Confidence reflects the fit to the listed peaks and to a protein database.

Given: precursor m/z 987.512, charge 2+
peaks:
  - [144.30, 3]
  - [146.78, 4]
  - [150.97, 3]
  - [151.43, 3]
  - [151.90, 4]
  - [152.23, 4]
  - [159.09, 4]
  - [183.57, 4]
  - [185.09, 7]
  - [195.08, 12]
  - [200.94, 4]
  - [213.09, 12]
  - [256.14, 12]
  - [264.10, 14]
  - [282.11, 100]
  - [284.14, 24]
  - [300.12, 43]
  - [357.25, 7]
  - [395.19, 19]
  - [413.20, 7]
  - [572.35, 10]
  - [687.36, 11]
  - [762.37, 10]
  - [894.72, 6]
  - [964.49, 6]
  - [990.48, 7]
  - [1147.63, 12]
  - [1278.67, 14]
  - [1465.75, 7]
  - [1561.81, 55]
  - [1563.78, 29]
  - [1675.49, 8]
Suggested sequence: DPSIPWMSFLLDTNPLK
Chance of being right: 0.99
Calculated monoisotopic mass: 1972.9968 Da
Backbone bonds with an ion: 8 of 16
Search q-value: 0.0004
Precursor neutral mass: 1973.009 Da
Peaks accounted for: 357.25 = y_3, 572.35 = y_5, 687.36 = y_6, 1147.63 = y_10, 1278.67 = y_11, 1561.81 = y_13, 213.09 = b_2, 300.12 = b_3, 413.20 = b_4, 195.08 = b_2-18, 282.11 = b_3-18, 395.19 = b_4-18, 185.09 = a_2, 256.14 = int(PW-28), 284.14 = int(PW), 159.09 = W immonium

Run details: The protease here was trypsin. Fragmentation was carried out by HCD.